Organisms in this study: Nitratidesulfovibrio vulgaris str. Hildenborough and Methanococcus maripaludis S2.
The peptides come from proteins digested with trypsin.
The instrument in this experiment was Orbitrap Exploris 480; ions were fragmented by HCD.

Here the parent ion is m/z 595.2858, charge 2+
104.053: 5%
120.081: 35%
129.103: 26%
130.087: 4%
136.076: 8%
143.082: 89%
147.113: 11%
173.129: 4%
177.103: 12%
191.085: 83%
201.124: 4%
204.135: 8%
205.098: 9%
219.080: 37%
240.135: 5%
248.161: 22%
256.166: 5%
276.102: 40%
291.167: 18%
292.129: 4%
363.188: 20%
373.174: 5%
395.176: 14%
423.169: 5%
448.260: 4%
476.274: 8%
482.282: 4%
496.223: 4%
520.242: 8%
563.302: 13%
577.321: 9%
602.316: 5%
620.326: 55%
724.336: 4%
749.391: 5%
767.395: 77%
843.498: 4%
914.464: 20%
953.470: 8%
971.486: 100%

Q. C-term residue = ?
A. K, that is, lysine.

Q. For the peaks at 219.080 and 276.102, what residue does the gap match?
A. A difference of 57.022 is observed; it matches glycine (G), residue mass 57.021.

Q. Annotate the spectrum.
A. {"147.113": "y1 +K", "248.161": "y2 +T", "363.188": "y3 +D", "476.274": "y4 +I", "563.302": "y5 +S", "620.326": "y6 +G", "767.395": "y7 +F", "914.464": "y8 +F", "971.486": "y9 +G", "219.080": "b2 +SM", "276.102": "b3 +G", "423.169": "b4 +F", "129.103": "y1-H2O", "130.087": "y1-NH3", "602.316": "y6-H2O", "749.391": "y7-H2O", "953.470": "y9-H2O", "191.085": "a2", "395.176": "a4", "173.129": "int SI-CO", "177.103": "int GF-CO", "201.124": "int SI", "205.098": "int GF", "292.129": "int FGS", "373.174": "int GSID", "104.053": "Imm-M", "120.081": "Imm-F"}

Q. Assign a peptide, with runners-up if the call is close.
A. SMGFFGSIDTK
Reliability: almost certain

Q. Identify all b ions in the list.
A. b2, b3 and b4.

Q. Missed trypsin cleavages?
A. Count: 0.